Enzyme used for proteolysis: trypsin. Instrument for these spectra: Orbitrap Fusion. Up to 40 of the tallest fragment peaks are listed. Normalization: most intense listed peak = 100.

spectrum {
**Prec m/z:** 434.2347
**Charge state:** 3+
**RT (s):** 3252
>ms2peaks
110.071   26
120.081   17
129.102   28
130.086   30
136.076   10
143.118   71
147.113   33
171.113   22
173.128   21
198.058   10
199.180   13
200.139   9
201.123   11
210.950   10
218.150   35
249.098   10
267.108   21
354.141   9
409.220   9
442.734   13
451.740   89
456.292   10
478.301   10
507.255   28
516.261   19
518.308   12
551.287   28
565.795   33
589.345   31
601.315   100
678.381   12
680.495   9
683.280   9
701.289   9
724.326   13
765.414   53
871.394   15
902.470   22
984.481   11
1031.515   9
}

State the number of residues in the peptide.
Peptide length = 12 residues.

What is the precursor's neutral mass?
Mass (neutral) 1299.682 Da, computed as (m/z − 1.00728) × 3.

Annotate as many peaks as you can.
- 147.113: y1
- 218.150: y2
- 478.301: y4
- 678.381: y6
- 765.414: y7
- 902.470: y8
- 451.740: y8^2
- 1031.515: y9
- 516.261: y9^2
- 565.795: y10^2
- 601.315: y11^2
- 171.113: b2
- 129.102: y1-H2O
- 130.086: y1-NH3
- 200.139: y2-H2O
- 201.123: y2-NH3
- 442.734: y8-H2O^2
- 507.255: y9-H2O^2
- 143.118: a2
- 249.098: int EH-H2O
- 267.108: int EH
- 354.141: int EHS
- 110.071: H immonium
- 120.081: F immonium

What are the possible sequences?
  VAVEHSAEFLAK, probability 99%

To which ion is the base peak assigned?
At m/z 601.315 the ion is y11^2, which denotes the last 11 residues (AVEHSAEFLAK), charge 2+.

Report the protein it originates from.
Ysc84 actin-binding domain-containing protein (CHLRE_12g541450v5, A0A2K3D6V8), residues 239 to 250.